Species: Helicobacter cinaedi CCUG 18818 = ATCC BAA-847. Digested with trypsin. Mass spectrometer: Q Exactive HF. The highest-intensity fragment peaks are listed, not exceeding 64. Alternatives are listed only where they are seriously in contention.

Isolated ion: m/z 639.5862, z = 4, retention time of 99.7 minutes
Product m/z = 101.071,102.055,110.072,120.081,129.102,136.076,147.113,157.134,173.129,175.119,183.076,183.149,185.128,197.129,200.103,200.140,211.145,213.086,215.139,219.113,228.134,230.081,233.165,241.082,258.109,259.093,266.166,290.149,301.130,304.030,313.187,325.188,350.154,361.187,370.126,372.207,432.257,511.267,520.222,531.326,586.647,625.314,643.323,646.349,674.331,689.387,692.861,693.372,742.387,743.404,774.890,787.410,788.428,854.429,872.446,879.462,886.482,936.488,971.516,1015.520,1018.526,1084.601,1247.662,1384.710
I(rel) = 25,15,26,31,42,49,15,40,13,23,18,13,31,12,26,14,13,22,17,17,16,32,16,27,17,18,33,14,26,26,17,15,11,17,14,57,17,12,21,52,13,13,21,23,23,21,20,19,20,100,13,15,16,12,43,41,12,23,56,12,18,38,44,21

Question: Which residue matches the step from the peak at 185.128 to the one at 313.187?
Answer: Subtraction gives 128.059, which matches the residue mass of glutamine (Q) (128.059).

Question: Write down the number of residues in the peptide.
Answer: 21 residues in total.

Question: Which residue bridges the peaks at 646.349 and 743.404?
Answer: The residue matching the gap of 97.055 is proline (P), residue mass 97.053.

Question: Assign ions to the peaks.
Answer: {"101.071": "Imm-Q", "102.055": "Imm-E", "110.072": "Imm-H", "136.076": "Imm-Y", "157.134": "a2", "175.119": "y1", "183.149": "int(PL-CO)", "185.128": "b2", "200.103": "int(AQ)", "200.140": "int(IN-CO)", "211.145": "int(PL)", "213.086": "int(PD)", "228.134": "int(IN)", "241.082": "int(EE-H2O)", "258.109": "int(QE)", "259.093": "int(EE)", "266.166": "y4++", "301.130": "int(YH)", "313.187": "b3", "325.188": "int(INP)", "372.207": "y6++", "432.257": "y3", "511.267": "int(PLYH)", "531.326": "y4", "586.647": "y14+++", "646.349": "y5", "674.331": "int(PLYHY)", "692.861": "y11++", "743.404": "y6", "787.410": "int(PLYHYI)", "854.429": "y7-H2O", "872.446": "y7", "879.462": "y14++", "936.488": "y15++", "971.516": "y8", "1084.601": "y9", "1247.662": "y10", "1384.710": "y11"}

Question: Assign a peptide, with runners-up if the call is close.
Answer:
1) IAQEEINPLYHYIVEPDVKER - very strong, 99%

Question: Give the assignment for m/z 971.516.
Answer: The m/z 971.516 peak is y8, meaning the last 8 residues (VEPDVKER), charge 1+.